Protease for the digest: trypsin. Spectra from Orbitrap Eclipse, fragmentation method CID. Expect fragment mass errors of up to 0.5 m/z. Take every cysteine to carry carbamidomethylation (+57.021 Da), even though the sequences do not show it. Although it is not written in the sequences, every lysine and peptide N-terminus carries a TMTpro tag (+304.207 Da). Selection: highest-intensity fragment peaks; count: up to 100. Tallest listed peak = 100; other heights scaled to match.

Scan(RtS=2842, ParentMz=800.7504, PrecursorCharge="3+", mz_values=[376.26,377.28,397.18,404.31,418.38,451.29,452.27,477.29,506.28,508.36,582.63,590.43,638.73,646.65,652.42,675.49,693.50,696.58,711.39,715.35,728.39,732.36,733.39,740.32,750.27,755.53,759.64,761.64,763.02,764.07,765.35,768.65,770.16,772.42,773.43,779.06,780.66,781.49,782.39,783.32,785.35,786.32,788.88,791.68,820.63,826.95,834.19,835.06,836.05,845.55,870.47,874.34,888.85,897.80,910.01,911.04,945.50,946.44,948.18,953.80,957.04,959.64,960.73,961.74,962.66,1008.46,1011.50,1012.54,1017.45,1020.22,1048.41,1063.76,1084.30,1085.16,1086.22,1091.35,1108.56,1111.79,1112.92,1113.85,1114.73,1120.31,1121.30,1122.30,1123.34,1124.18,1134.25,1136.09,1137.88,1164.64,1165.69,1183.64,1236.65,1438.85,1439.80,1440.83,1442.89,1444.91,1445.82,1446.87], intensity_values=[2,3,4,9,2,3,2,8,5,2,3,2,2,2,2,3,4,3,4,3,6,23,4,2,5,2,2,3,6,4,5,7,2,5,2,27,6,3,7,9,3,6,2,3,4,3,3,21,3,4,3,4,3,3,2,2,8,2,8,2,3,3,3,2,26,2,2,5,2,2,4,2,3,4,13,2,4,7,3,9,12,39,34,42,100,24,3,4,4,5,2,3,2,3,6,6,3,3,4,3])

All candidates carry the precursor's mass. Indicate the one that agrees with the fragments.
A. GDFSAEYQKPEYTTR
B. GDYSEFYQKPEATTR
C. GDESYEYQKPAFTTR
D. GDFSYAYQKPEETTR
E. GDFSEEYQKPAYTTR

D fits best. The number of matched b and y ions is 11 for A, 6 for B, 9 for C, 22 for D and 10 for E.

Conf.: 99%
Fragment ions: {"377.28": "y3 +TTR", "506.28": "y4 +E", "732.36": "y6 +PE", "1164.64": "y7 +K", "962.66": "y13^2+", "477.29": "b2 +GD", "711.39": "b4 +FS", "945.50": "b6 +YA", "1108.56": "b7 +Y", "1236.65": "b8 +Q", "835.06": "b9^2+ +K", "1113.85": "b14^2+", "733.39": "y6 isotope", "946.44": "b6 isotope", "1165.69": "y7 isotope"}